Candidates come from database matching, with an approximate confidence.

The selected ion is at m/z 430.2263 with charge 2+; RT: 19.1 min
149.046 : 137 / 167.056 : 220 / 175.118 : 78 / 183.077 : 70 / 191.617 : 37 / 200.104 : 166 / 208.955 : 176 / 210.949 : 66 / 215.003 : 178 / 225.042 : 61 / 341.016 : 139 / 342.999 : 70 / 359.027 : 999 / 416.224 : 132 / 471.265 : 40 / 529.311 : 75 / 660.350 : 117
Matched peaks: 175.118 = y1 +R, 416.224 = y4 +PSG, 529.311 = y5 +L, 660.350 = y6 +M, 200.104 = b2 +AQ, 183.077 = b2-NH3
Top candidate: AQMLPSGR
Est. probability: 99%
Close rivals: none found
Modifications: none | Elemental formula: C35H62N12O11S | Calculated mass: 858.4382 Da | Precursor error: -0.1 ppm | Protein: Restriction system protein (mrr, A0A2I7W9V2) | Position in protein: 44-51 | Neutral mass: 858.438 Da | Stretches of unproven order: A1-Q2, P5-G7

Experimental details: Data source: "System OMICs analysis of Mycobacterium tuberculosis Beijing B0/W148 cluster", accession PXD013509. The analysed material came from Mycobacterium tuberculosis. Recorded for this sample: material: cells; medium: Middlebrook 7H9 with OADC; extract: whole-cell lysate, in-gel trypsin digest. Proteins were proteolysed with trypsin. Spectrometer: Q Exactive.